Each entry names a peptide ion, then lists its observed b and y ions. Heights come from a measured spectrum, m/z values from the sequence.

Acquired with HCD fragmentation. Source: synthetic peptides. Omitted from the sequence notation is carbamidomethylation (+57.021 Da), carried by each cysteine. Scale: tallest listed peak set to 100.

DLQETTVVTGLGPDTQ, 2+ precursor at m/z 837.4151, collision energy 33
147.08/100.00 [y1] 229.12/73.54 [b2] 248.12/49.66 [y2] 357.18/32.69 [b3]
460.20/76.03 [y4] 486.22/25.51 [b4] 517.23/99.66 [y5] 587.27/13.01 [b5]
630.31/13.62 [y6] 687.33/19.29 [y7] 788.38/32.06 [y8] 887.45/13.35 [y9]

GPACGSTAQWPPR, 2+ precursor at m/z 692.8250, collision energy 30
155.08/41.99 [b2] 175.12/14.11 [y1] 226.12/31.20 [b3] 272.17/11.44 [y2]
369.22/100.00 [y3] 386.15/10.44 [b4] 555.30/26.03 [y4] 580.27/4.55 [y10++]
664.31/12.77 [y12++] 683.36/18.29 [y5] 754.40/19.13 [y6] 855.45/24.37 [y7]
942.48/21.28 [y8] 999.50/79.69 [y9] 1016.43/4.43 [b10] 1159.53/55.52 [y10]
1230.57/25.59 [y11]

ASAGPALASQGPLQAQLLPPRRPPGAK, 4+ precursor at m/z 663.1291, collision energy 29
147.11/11.72 [y1] 159.08/23.54 [b2] 230.11/2.38 [b3] 261.16/1.56 [y7+++]
287.14/18.59 [b4] 313.19/1.95 [y6++] 384.19/4.70 [b5] 439.77/2.24 [y8++]
455.22/12.17 [b6] 467.62/2.26 [y13+++] 469.28/3.42 [y5] 488.30/35.03 [y9++]
510.31/4.53 [y14+++] 544.84/11.29 [y10++] 548.00/6.92 [y15+++] 568.31/41.31 [b7]
580.35/52.00 [y16+++] 599.36/27.44 [y17+++] 601.38/17.21 [y11++] 639.35/18.84 [b8]
642.05/7.06 [y18+++] 665.41/46.44 [y12++] 671.06/10.13 [y19+++] 700.93/95.36 [y13++]
726.38/6.17 [b9] 756.11/4.00 [y22+++] 764.96/82.47 [y14++] 788.46/31.86 [y23+++]
807.47/10.50 [y24+++] 821.50/35.47 [y15++] 854.44/3.68 [b10] 870.03/79.98 [y16++]
898.54/100.00 [y17++] 911.46/13.11 [b11] 962.57/15.69 [y18++] 1006.08/27.83 [y19++]
1041.60/16.20 [y20++]

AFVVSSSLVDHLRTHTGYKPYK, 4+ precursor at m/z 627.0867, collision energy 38
147.11/72.95 [y1] 219.11/100.00 [b2] 268.17/6.92 [y4++] 310.18/27.66 [y2]
318.18/18.41 [b3] 407.23/89.94 [y3] 535.32/9.06 [y4] 628.34/6.35 [b12++]
639.01/8.96 [y16+++] 678.35/8.50 [b7] 698.39/12.40 [y5] 750.91/27.64 [y12++]
755.41/8.70 [y6] 808.42/20.64 [y13++] 857.95/13.17 [y14++] 914.50/8.34 [y15++]
1001.53/12.56 [y17++] 1045.04/15.26 [y18++] 1094.56/15.50 [y9] 1094.58/15.50 [y19++]